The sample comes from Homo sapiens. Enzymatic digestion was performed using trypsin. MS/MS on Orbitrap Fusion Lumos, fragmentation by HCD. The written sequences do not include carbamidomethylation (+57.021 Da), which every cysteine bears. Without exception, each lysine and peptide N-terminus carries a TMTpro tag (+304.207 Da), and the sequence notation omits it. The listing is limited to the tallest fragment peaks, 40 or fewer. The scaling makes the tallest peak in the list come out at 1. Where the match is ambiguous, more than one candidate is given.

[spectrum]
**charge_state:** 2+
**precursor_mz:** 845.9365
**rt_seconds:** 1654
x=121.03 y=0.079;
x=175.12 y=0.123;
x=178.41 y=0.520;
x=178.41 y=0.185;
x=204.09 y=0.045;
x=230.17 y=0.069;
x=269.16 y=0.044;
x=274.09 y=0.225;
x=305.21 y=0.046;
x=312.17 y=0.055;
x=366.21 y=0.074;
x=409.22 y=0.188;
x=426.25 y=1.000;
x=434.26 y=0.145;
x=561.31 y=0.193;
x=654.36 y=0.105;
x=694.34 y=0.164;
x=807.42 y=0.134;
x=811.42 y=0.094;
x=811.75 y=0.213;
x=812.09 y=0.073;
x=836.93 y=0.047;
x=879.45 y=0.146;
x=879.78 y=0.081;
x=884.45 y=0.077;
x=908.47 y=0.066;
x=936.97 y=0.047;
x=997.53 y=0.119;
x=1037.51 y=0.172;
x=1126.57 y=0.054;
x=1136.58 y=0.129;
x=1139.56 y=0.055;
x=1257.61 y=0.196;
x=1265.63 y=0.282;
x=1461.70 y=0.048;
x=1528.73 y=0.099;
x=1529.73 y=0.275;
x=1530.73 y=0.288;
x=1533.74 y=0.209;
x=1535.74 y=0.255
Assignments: 175.12: y1 | 305.21: cleaved tag | 312.17: y3-NH3 | 409.22: y4-NH3 | 426.25: y4 | 434.26: b1 | 654.36: y6 | 694.34: b3 | 807.42: b4 | 836.93: precursor-H2O^2+ | 884.45: y8 | 908.47: b5 | 997.53: y9 | 1037.51: b6 | 1126.57: y10 | 1136.58: b7 | 1257.61: y11 | 1265.63: b8
Matches:
* EMEITEVEPPGR (prob. 99%)
Mods: only the fixed ones
Molecular formula: C66[13C]7H120N16[15N]2O25S
Calculated mass: 1689.8568 Da
Precursor error: +1.0 ppm
Explained intensity: 48%
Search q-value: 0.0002
From protein: Bromodomain-containing protein 7 (BRD7, Q9NPI1)
Residues: 498-509